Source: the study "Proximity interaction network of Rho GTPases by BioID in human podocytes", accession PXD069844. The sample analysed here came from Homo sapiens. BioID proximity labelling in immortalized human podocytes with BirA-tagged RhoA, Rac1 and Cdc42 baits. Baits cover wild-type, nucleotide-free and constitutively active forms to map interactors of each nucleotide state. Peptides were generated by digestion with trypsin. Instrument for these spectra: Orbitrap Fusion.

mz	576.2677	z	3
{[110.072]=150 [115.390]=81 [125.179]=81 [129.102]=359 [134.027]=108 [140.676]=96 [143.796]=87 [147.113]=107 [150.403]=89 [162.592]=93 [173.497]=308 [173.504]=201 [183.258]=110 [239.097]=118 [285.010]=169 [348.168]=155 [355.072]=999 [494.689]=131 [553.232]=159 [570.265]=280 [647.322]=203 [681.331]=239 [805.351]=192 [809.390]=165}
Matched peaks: 147.113 = y_1+, 553.232 = y_5+, 681.331 = y_6+, 809.390 = y_7+, 647.322 = y_11++, 129.102 = y_1-H2O+, 134.027 = a_1+, 570.265 = parent-H2O+++, 110.072 = imm. H
Candidate: C[Carboxymethyl]GSKAYHLQKSTC[Carboxymethyl]GK
Match probability: 90%
Formula: C71H115N21O25S2
Theoretical neutral mass: 1725.7814 Da
Error: -0.1 ppm
Cleavages seen: 5 of 14
From protein: Large ribosomal subunit protein eL37 (RPL37, P61927)
Location: 22-36
Taxon: Homo sapiens
Observed mass: 1725.781 Da
Residues the ladder does not order: C1-K4, A5-L8, S11-G14